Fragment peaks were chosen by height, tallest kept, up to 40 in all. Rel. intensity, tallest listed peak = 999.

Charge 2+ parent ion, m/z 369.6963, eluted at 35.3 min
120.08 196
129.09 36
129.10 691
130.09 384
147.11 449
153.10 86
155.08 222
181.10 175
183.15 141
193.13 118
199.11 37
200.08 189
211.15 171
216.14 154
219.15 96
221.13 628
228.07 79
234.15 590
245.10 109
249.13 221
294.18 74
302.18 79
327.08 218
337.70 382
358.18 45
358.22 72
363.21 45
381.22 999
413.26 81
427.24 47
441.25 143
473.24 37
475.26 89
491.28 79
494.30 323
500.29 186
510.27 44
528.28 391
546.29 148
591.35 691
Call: M(ox)PLFSK [firm]
PTMs: oxidation on M1 | Chemical formula: C34H55N7O9S | Error: -0.2 ppm | From protein: Calcium-binding protein 39-like (CAB39L, Q9H9S4) | Location: 4-9 | Protein's organism: Homo sapiens
Fragment matches:
m/z 147.11: y(1) +K
m/z 234.15: y(2) +S
m/z 381.22: y(3) +F
m/z 494.30: y(4) +L
m/z 591.35: y(5) +P
m/z 245.10: b(2) +M(ox)P
m/z 358.18: b(3) +L
m/z 129.10: y(1)-H2O
m/z 130.09: y(1)-NH3
m/z 216.14: y(2)-H2O
m/z 363.21: y(3)-H2O
m/z 181.10: b(2)-CH4SO
m/z 294.18: b(3)-CH4SO
m/z 441.25: b(4)-CH4SO
m/z 528.28: b(5)-CH4SO
m/z 337.70: p-CH4SO(2+)
m/z 183.15: internal PL-CO
m/z 211.15: internal PL
m/z 358.22: internal PLF
m/z 120.08: Imm-F

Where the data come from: The sample was sourced from Homo sapiens. Proteins were proteolysed with trypsin. Tandem mass spectra were obtained by HCD.